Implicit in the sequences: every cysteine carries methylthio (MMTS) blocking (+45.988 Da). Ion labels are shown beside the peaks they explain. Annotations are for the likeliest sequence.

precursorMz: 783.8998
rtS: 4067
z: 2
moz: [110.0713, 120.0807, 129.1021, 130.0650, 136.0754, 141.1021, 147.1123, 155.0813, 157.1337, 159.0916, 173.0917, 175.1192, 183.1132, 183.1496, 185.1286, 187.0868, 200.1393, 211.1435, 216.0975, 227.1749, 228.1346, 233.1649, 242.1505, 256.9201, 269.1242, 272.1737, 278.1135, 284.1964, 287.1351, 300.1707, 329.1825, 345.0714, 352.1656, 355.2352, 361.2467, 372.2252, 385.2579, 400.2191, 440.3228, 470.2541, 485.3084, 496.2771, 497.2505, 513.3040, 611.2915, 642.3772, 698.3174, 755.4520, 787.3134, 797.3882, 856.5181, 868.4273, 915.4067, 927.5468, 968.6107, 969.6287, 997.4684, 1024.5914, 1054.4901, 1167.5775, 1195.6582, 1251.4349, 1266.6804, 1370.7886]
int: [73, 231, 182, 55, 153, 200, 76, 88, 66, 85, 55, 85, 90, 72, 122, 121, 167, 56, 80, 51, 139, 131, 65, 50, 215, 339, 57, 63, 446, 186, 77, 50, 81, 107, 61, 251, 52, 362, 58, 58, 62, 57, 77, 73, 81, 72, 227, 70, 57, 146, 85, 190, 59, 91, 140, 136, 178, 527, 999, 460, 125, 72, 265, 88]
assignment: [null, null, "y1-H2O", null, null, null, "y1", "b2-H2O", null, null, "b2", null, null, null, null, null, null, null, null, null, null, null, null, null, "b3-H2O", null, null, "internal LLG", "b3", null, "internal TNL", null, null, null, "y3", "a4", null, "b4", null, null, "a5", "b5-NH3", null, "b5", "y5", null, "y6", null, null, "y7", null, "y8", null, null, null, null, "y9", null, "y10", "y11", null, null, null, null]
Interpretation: ATNLLGEAVSTCTLK
Confidence in the match: confident
Also possible: none close
PTMs: only the fixed ones
Precursor mass error: +3.7 ppm
Share of listed intensity explained: 47%
Bonds covered: 11 of 14
Protein match: LOW QUALITY PROTEIN: titin (LOC103524768, A0A3Q0IN52)
Position in protein: 2717-2731
Species: Diaphorina citri
Precursor neutral mass: 1565.785 Da
Residues whose order the peaks leave open: A1-T2, T11-C12, T13-L14

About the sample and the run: The sample material stems from Diaphorina citri. Digestion was done with trypsin. Instrument | Q Exactive.